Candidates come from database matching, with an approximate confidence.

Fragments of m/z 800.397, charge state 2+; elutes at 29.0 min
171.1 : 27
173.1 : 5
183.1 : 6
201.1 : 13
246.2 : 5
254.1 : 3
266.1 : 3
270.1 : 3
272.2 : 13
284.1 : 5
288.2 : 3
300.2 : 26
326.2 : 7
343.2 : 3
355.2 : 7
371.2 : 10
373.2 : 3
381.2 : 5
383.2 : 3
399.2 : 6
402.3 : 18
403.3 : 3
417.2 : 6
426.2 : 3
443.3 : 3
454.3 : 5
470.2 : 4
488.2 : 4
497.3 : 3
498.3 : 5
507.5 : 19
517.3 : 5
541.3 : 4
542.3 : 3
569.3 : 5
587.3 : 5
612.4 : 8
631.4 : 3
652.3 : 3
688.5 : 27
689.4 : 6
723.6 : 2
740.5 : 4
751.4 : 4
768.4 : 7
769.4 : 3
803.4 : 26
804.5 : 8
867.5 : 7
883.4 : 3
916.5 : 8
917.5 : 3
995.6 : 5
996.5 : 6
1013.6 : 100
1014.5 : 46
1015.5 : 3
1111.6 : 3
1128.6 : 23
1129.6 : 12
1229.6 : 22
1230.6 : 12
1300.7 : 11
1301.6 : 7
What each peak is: 171.1 b(2)+, 246.2 y(2)+, 272.2 a(3)+, 300.2 b(3)+, 343.2 a(4)+, 371.2 b(4)+, 402.3 y(4)+, 403.3 y(4)+ isotope, 454.3 b(5)-H2O+, 507.5 y(10)++, 517.3 y(5)+, 569.3 b(6)-H2O+, 587.3 b(6)+, 631.4 y(6)+, 688.5 y(7)+, 689.4 y(7)+ isotope, 803.4 y(8)+, 804.5 y(8)+ isotope, 916.5 y(9)+, 917.5 y(9)+ isotope, 995.6 y(10)-H2O+, 996.5 y(10)-NH3+, 1013.6 y(10)+, 1014.5 y(10)+ isotope, 1111.6 y(11)-NH3+, 1128.6 y(11)+, 1129.6 y(11)+ isotope, 1229.6 y(12)+, 1230.6 y(12)+ isotope, 1300.7 y(13)+, 1301.6 y(13)+ isotope
Best hit: VAEATDPIDGNDGVVK 99%
Mods: none; Molecular formula: C67H110N18O27; Calculated monoisotopic mass: 1598.7788 Da; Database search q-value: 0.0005; Precursor neutral mass: 1598.779 Da

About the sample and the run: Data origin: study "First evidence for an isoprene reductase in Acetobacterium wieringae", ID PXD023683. Sample conditions: organism: enrichment culture (Acetobacterium wieringae and Comamonas sp.); material: cells; medium: H2/bicarbonate minimal medium; treatment: isoprene; time: 10 days. enzyme=trypsin. Instrument: Orbitrap Fusion Lumos; fragmentation: HCD. Fragment m/z values are accurate only to about 0.5.